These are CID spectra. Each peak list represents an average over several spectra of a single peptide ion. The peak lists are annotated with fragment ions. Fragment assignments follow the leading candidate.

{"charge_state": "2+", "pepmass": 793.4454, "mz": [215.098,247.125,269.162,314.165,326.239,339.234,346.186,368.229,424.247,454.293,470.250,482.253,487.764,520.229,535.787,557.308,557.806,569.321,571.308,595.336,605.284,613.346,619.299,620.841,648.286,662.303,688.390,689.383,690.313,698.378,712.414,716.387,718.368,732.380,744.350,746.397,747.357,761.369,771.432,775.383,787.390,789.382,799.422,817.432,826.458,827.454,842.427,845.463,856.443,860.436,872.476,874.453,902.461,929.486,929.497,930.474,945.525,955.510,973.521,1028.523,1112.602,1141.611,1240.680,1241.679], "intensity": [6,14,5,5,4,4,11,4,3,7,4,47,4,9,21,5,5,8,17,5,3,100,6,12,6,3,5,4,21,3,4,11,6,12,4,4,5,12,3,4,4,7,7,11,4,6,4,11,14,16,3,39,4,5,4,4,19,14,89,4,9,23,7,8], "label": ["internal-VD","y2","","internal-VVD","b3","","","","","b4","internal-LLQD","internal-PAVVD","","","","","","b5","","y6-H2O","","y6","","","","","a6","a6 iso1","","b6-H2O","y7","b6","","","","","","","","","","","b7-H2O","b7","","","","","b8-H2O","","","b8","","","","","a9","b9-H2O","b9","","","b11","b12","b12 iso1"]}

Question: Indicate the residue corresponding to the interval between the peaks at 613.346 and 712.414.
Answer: The spacing comes out at 99.068. That corresponds to valine (V), residue mass 99.068.

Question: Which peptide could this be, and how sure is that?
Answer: VLLQDFTGVPAVVDL, high, 99%

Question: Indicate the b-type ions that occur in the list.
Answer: b3, b4, b5, b6, b7, b8, b9, b11 and b12.